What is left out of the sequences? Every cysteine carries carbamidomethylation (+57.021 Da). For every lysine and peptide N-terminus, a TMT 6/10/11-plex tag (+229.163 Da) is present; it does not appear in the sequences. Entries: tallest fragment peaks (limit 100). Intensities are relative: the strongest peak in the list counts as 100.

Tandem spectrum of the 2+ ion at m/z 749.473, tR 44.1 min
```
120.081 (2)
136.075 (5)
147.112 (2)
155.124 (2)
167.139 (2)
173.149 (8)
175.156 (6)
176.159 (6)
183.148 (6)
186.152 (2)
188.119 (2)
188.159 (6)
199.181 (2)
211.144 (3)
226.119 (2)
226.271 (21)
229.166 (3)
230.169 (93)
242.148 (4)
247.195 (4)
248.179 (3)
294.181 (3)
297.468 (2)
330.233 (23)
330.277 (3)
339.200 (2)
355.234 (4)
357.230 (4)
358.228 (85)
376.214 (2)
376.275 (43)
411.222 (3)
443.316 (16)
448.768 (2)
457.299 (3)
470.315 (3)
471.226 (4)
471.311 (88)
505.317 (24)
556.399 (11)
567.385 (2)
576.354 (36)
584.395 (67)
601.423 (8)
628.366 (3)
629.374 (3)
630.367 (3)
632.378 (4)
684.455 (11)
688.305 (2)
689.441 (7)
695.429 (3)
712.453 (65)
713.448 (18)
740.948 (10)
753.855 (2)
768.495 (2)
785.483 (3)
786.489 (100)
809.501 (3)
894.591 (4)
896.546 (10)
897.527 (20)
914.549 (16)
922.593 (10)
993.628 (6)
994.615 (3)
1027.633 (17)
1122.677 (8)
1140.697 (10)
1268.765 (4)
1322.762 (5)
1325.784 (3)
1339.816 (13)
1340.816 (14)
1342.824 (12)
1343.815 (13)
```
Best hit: QLIQPIAEK
Confidence: secure
Modified residues: only the fixed ones; Molecular formula: C63[13C]8H122N14[15N]2O18; Explained intensity: 77%; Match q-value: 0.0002; Measured neutral mass: 1496.931 Da; Order not fixed by the main ion series: none
Peak assignments:
- int(PI-CO), 183.148
- int(PI), 211.144
- int(QP), 226.119
- tag ion, 230.169
- int(IQ), 242.148
- a1, 330.233
- int(IQP), 339.200
- int(LIQ), 355.234
- b1, 358.228
- y1, 376.275
- int(PIAE), 411.222
- a2, 443.316
- y6-H2O^2, 448.768
- b2, 471.311
- y2, 505.317
- a3, 556.399
- y3, 576.354
- b3, 584.395
- a4, 684.455
- y4, 689.441
- b4-NH3, 695.429
- b4, 712.453
- y5, 786.489
- b5, 809.501
- a6, 894.591
- y6-H2O, 896.546
- y6-NH3, 897.527
- y6, 914.549
- b6, 922.593
- b7, 993.628
- y7, 1027.633
- b8, 1122.677

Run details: The analysed material came from Homo sapiens. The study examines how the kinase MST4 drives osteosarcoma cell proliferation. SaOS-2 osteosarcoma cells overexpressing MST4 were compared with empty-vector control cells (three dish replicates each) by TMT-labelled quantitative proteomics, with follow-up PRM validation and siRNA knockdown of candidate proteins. Recorded for this sample: strain: SaOS-2; material: osteosarcoma cells; tmt mix: MST4 overexpression and empty vector control, three replicates each. Proteins were proteolysed with trypsin. The instrument was Orbitrap Fusion, and the fragmentation method was HCD.